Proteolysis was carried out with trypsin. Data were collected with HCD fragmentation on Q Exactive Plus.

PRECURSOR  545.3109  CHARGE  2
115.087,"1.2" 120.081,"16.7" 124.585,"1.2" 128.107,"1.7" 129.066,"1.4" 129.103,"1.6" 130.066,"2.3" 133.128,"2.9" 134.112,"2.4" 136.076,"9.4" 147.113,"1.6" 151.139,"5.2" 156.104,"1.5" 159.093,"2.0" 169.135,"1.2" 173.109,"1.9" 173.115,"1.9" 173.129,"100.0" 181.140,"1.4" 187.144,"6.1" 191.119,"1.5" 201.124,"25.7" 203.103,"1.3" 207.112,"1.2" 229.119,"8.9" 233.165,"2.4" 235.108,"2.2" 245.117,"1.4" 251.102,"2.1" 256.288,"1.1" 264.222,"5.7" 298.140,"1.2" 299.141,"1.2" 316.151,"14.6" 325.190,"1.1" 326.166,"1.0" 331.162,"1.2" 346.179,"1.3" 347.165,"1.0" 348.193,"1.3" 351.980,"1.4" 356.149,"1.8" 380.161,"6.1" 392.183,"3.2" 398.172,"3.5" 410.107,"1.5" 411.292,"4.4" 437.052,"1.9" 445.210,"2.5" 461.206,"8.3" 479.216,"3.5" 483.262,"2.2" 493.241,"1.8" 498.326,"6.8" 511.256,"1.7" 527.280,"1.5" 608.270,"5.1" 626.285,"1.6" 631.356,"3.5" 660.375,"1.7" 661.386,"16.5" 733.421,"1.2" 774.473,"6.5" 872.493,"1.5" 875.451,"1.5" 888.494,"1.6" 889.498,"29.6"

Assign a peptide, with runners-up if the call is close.
SLDIYSFIK[Label:2H(4)]
Conf.: secure, 99%

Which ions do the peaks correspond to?
imm. F (120.081) | y1-H2O (133.128) | y1-NH3 (134.112) | imm. Y (136.076) | y1 (151.139) | a2 (173.129) | b2 (201.124) | internal-SF-CO (207.112) | internal-LD (229.119) | internal-SF (235.108) | internal-YS (251.102) | y2 (264.222) | b3-H2O (298.140) | b3 (316.151) | internal-SFI (348.193) | internal-YSF-H2O (380.161) | internal-DIY (392.183) | internal-YSF (398.172) | y3 (411.292) | internal-DIYS (479.216) | y4 (498.326) | internal-IYSF (511.256) | y5 (661.386) | y6 (774.473) | y7 (889.498)

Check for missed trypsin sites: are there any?
It has none.

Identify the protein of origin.
Translation initiation factor eIF2B subunit gamma (EIF2B3, Q9NR50), residues 260 to 268.

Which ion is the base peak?
The peak at m/z 173.129 is a2: the first 2 residues (SL), charge 1+, minus CO.